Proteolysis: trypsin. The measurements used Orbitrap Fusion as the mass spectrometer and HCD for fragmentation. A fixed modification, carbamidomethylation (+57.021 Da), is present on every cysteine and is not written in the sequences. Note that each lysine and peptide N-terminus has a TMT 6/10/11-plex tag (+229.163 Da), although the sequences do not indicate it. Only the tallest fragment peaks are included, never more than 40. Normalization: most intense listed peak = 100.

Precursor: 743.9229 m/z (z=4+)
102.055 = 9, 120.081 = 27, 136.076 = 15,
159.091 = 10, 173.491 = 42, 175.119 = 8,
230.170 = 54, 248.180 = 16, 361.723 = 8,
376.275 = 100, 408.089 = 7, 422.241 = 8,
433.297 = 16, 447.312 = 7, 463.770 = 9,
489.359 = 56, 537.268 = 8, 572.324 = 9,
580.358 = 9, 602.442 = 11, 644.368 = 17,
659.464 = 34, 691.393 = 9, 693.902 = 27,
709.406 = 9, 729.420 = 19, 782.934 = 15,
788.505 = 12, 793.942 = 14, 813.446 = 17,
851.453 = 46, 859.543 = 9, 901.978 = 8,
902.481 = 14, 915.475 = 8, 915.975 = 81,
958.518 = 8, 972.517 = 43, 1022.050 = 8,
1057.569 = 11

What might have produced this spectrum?
NLDTQKEVAEDELVAAEGLLK
How sure: high

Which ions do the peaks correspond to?
102.055  immonium E
230.170  intact tag
376.275  y1
489.359  y2
572.324  b3
602.442  y3
644.368  b7^2
659.464  y4
693.902  b8^2
729.420  b9^2
788.505  y5
793.942  b10^2
851.453  b11^2
859.543  y6
915.975  b12^2
972.517  b13^2
1022.050  b14^2
1057.569  b15^2